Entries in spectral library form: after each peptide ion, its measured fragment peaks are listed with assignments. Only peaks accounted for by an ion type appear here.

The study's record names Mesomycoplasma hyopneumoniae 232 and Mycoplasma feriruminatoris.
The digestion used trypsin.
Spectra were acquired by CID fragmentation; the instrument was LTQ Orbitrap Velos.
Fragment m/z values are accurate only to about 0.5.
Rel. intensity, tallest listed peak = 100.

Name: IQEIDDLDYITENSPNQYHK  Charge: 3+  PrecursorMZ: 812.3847
242.17 ... 2 [b2]
371.20 ... 4 [b3]
609.46 ... 3 [y10++]
747.54 ... 6 [y12++]
769.00 ... 20 [y19-H2O+++ or y19-NH3+++]
786.30 ... 4 [y6]
861.59 ... 6 [y14++]
873.51 ... 2 [y7]
874.52 ... 1 [y7 M+1]
919.21 ... 9 [y15++]
976.75 ... 28 [y16++]
987.42 ... 4 [y8]
988.51 ... 2 [y8 M+1]
1033.26 ... 31 [y17++]
1088.82 ... 18 [y18-H2O++ or y18-NH3++]
1097.79 ... 100 [y18++]
1153.23 ... 11 [y19-NH3++]
1161.77 ... 2 [y19++]
1217.58 ... 4 [y10]
Certainty: 99%

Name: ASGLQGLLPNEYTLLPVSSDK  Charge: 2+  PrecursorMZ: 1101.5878
436.21 ... 5 [y4]
609.38 ... 4 [b7-H2O]
614.33 ... 2 [y6-H2O]
627.34 ... 4 [b7]
632.39 ... 33 [y6]
633.42 ... 6 [y6 M+1]
722.43 ... 10 [b8-H2O]
740.48 ... 10 [b8]
741.61 ... 3 [b8 M+1]
745.51 ... 11 [y7]
746.56 ... 2 [y7 M+1]
858.66 ... 4 [y8]
937.77 ... 2 [y17++]
959.52 ... 4 [y9]
1062.78 ... 2 [b11-H2O]
1122.72 ... 5 [y10]
1365.84 ... 3 [y12]
1366.93 ... 1 [y12 M+1]
1440.86 ... 3 [b14-NH3]
1457.93 ... 7 [b14]
1458.86 ... 5 [b14 M+1]
1462.83 ... 100 [y13]
1463.86 ... 68 [y13 M+1]
1553.03 ... 4 [b15-H2O]
1554.05 ... 8 [b15-NH3]
1570.97 ... 18 [b15]
1572.00 ... 12 [b15 M+1]
1575.92 ... 18 [y14]
1576.93 ... 16 [y14 M+1]
1746.12 ... 7 [y16]
1747.10 ... 4 [y16 M+1]
Certainty: 99%

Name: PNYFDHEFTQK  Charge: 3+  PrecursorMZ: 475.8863
212.09 ... 17 [b2]
376.19 ... 12 [y3]
387.57 ... 18 [b6++]
395.30 ... 30 [y6++]
523.32 ... 23 [y4]
526.05 ... 19 [b8++ or y8++]
607.93 ... 90 [y9++]
637.26 ... 16 [b5]
652.29 ... 28 [y5]
653.39 ... 10 [y5 M+1]
664.94 ... 100 [y10++]
Certainty: 99%